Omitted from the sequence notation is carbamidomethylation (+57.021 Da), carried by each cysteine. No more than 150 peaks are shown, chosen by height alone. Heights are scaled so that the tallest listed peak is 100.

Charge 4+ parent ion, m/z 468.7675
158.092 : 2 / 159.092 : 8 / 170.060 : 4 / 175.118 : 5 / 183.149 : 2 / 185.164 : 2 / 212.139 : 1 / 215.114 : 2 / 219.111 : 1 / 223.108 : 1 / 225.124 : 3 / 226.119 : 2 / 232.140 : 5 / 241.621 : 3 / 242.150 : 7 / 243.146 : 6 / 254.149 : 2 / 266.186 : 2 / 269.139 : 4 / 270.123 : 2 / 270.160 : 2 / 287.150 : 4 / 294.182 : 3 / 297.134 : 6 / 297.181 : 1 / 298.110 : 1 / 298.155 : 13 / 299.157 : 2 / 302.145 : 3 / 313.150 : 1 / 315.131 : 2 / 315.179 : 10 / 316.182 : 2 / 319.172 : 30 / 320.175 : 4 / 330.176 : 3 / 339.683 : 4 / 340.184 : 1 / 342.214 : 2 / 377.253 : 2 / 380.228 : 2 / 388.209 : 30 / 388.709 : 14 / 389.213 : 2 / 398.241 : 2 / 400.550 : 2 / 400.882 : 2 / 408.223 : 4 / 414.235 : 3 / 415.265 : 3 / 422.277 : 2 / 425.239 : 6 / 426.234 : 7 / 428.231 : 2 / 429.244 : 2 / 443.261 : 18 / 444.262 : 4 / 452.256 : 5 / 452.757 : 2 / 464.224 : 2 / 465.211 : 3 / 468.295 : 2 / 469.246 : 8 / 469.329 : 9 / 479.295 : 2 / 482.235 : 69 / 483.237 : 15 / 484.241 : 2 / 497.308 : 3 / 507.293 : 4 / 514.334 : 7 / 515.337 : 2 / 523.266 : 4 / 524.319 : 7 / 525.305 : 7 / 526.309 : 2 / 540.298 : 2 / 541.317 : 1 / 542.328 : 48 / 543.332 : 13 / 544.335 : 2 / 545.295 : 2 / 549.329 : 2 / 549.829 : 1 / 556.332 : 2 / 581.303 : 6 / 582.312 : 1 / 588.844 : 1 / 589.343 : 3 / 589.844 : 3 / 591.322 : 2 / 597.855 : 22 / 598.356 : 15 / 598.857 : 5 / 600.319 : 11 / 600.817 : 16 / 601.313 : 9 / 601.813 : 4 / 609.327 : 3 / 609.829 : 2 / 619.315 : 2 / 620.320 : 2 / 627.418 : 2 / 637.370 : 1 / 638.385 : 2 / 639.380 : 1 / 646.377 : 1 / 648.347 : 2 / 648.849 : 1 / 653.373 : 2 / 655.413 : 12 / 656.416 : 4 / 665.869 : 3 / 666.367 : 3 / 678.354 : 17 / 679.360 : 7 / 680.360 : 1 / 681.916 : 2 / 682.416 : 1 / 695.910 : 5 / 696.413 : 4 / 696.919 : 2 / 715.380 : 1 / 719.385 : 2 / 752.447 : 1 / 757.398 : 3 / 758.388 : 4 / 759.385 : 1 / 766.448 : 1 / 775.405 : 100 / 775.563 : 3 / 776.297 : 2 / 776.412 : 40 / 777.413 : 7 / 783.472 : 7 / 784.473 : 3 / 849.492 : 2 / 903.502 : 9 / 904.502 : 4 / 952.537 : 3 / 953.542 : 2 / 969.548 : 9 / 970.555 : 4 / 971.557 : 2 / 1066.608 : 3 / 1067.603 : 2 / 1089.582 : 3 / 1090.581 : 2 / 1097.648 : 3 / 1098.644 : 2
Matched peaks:
158.092: y1-NH3
159.092: immonium W
175.118: y1
215.114: y2-NH3
226.119: b2-NH3
232.140: y2
241.621: y4(2+)
242.150: internal LQ
243.146: b2
294.182: internal PPV
302.145: y3-NH3
313.150: b3-NH3
315.179: internal WK
316.182: internal WK isotope
319.172: y3
320.175: y3 isotope
330.176: b3
339.683: y6(2+)
340.184: y6(2+) isotope
388.209: y7(2+)
388.709: y7(2+) isotope
389.213: y7(2+) 2nd isotope
414.235: internal NSLV
415.265: a4
422.277: internal KPPV
426.234: b4-NH3
428.231: internal LQW
443.261: b4
444.262: b4 isotope
452.256: y8(2+)
452.757: y8(2+) isotope
464.224: y4-H2O
465.211: y4-NH3
482.235: y4
483.237: y4 isotope
484.241: y4 2nd isotope
514.334: a5
515.337: a5 isotope
524.319: b5-H2O
525.305: b5-NH3
526.309: b5-NH3 isotope
542.328: b5
543.332: b5 isotope
544.335: b5 2nd isotope
545.295: y9(2+)
549.329: b9(2+)
549.829: b9(2+) isotope
581.303: y5
582.312: y5 isotope
588.844: b10-H2O(2+)
589.343: b10-NH3(2+)
589.844: b10-NH3(2+) isotope
597.855: b10(2+)
598.356: b10(2+) isotope
598.857: b10(2+) 2nd isotope
600.319: y10-H2O(2+)
600.817: y10-NH3(2+)
601.313: y10-NH3(2+) isotope
601.813: y10-NH3(2+) 2nd isotope
609.327: y10(2+)
609.829: y10(2+) isotope
627.418: a6
637.370: b11-H2O(2+)
638.385: b6-NH3
646.377: b11(2+)
655.413: b6
656.416: b6 isotope
665.869: y11(2+)
666.367: y11(2+) isotope
678.354: y6
679.360: y6 isotope
680.360: y6 2nd isotope
695.910: b12(2+)
696.413: b12(2+) isotope
696.919: b12(2+) 2nd isotope
757.398: y7-H2O
758.388: y7-NH3
759.385: y7-NH3 isotope
766.448: b7-NH3
775.405: y7
776.412: y7 isotope
777.413: y7 2nd isotope
783.472: b7
784.473: b7 isotope
903.502: y8
904.502: y8 isotope
969.548: b8
970.555: b8 isotope
971.557: b8 2nd isotope
1089.582: y9
1090.581: y9 isotope
1097.648: b9
1098.644: b9 isotope
Peptide: KNSLVLQWKPPVYSGR (confidence 0.99)
Formula: C87H138N24O22
Mass error: -0.5 ppm
Intensity explained: 83%
Cleavages seen: 14 of 15
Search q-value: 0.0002
Source protein: Myomesin-1 (Myom1, Q62234)
Measured neutral mass: 1871.041 Da
Residues the ladder does not order: K1-N2

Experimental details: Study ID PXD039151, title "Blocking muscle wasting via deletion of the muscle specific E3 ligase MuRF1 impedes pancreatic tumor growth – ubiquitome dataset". The sample material stems from Mus musculus. Experimental condition: material: tibialis anterior muscle (pooled); extract: diGly (K-ε-GG) ubiquitin remnant peptide enrichment. The digesting enzyme was trypsin. The fragmentation method was HCD, and the measurements were made on Orbitrap Fusion Lumos.